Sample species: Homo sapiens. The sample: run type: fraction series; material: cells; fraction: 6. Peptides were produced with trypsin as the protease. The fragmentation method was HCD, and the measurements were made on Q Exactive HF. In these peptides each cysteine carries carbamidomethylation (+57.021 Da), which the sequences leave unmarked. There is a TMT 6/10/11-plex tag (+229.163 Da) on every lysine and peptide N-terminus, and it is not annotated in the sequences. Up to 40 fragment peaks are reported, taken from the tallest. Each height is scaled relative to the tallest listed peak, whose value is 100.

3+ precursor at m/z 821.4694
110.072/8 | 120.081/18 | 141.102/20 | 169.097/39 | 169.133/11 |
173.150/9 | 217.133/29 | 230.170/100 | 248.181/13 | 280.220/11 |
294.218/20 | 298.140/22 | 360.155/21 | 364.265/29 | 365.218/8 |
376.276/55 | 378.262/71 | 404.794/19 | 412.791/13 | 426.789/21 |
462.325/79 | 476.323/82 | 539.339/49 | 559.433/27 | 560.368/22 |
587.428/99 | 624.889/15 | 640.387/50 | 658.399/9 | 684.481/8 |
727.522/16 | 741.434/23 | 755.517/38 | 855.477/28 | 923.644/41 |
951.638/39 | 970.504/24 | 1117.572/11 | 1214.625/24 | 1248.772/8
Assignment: KPAPVPAEPFDNTTYK (confident, 99%)
Mods: only the fixed ones
Error: +1.6 ppm
Backbone bonds with an ion: 14 of 15
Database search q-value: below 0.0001
Order not fixed by the main ion series: P6-A7
Marked peaks: [(230.170, "intact tag"), (587.428, "b1"), (476.323, "b5(2+)"), (378.262, "b3(2+)"), (376.276, "y1"), (640.387, "y3"), (539.339, "y2"), (923.644, "a5"), (169.097, "internal PA"), (951.638, "b5"), (755.517, "b3"), (855.477, "y5"), (559.433, "a1"), (1214.625, "y8"), (970.504, "y6"), (741.434, "y4"), (560.368, "b7(2+)"), (298.140, "internal PAE"), (426.789, "b4(2+)"), (360.155, "internal PFD"), (141.102, "internal PA-CO"), (294.218, "b1(2+)"), (120.081, "immonium F"), (727.522, "a3"), (624.889, "b8(2+)"), (1117.572, "y7"), (1248.772, "b8"), (684.481, "b2"), (365.218, "internal PAPV")]